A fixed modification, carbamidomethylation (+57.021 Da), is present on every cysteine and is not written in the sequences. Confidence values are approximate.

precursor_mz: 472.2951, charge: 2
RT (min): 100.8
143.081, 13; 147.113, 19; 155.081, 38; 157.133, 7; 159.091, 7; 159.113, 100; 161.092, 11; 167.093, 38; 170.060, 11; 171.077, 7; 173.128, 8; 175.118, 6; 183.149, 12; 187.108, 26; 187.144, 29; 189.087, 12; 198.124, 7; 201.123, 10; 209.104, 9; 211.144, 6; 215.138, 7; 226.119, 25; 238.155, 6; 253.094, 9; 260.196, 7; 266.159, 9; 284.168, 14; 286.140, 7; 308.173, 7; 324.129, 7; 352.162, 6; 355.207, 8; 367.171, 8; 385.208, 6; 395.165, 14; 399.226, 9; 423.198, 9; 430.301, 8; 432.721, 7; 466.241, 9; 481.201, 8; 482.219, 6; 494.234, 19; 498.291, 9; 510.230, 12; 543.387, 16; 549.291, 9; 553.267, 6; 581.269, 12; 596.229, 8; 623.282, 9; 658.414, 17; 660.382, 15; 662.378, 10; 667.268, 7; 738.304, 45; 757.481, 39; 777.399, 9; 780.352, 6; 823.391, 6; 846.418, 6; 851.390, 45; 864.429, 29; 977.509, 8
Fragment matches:
147.113 → y1
260.196 → y2
430.301 → y4
543.387 → y5
658.414 → y6
757.481 → y7
187.108 → b2
159.113 → a2
286.140 → int. DIG
385.208 → int. VDIG
399.226 → int. DIGL
Sequence: SVVDIGLIK - 99%
Molecular formula: C43H78N10O13
Precursor error: +0.7 ppm
Bond coverage: 6 of 8
Protein: Haptoglobin (Hp, P06866)
Taxon: Rattus norvegicus
Precursor neutral mass: 942.576 Da

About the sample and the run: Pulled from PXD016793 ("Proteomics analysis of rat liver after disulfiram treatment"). Sample species: Rattus norvegicus. Proteolytic enzyme: trypsin. The peptide ions were fragmented by HCD; the mass spectrometer was Q Exactive.